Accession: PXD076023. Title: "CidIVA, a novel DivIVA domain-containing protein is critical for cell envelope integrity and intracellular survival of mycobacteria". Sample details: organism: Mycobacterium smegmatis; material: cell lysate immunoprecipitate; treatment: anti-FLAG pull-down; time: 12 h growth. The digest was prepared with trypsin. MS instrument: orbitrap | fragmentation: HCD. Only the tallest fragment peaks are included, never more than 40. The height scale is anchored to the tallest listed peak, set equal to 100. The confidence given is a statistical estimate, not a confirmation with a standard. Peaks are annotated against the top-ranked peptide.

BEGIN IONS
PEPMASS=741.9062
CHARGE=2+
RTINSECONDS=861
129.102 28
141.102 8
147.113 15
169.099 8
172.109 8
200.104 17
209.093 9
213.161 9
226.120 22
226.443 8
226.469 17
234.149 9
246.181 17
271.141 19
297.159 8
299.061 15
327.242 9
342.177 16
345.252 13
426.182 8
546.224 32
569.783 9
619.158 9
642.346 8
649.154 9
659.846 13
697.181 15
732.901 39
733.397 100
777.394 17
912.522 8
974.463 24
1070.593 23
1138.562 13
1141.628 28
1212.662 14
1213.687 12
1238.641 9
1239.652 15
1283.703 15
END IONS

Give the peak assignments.
y1 (147.11), y2 (246.18), y3 (345.25), y8 (912.52), y10 (1070.59), y11 (1141.63), y12 (1212.66), y13 (1283.70), y13 2+ (642.35), b2 (200.10), b3 (271.14), b4 (342.18), b12 (1138.56), b12 2+ (569.78), y1-H2O (129.10), y3-H2O (327.24), b14-H2O 2+ (659.85), a2 (172.11), precursor-H2O 2+ (732.90), precursor-NH3 2+ (733.40), internal PQ (226.12)

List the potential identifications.
QAAAASAARPQDVVK
Confidence in the match: 98%